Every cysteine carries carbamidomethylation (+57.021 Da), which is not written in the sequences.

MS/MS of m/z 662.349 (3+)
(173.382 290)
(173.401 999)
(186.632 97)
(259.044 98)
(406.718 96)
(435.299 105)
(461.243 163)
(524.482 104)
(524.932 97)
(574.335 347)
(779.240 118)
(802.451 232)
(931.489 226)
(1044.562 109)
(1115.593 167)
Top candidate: GATNAEAAAIALEDILTANR
Probability: 90%
Modified residues: none
Share of listed intensity explained: 38%
Cleavages seen: 6 of 19
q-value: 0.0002
Protein: Methyl-accepting chemotaxis protein PctA (pctA, A0A0D8FRX0)
Precursor neutral mass: 1984.025 Da
Residues whose order the peaks leave open: G1-I10, D14-I15, T17-R20
Fragment assignments: 461.243 (y4+), 574.335 (y5+), 802.451 (y7+), 931.489 (y8+), 1044.562 (y9+), 1115.593 (y10+)

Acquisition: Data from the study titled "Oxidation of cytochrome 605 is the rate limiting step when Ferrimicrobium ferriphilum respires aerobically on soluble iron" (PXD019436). Source organism: Ferrimicrobium acidiphilum DSM 19497. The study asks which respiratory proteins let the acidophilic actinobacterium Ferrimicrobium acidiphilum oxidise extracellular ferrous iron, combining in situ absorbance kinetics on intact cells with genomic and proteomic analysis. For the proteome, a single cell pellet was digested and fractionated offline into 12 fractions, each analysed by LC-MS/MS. Sample details: run type: fraction series; strain: DSM 19497; material: cells; fraction: basic reverse phase fraction 11. Proteolysis was carried out with trypsin. The instrument in this experiment was Orbitrap Fusion; ions were fragmented by HCD.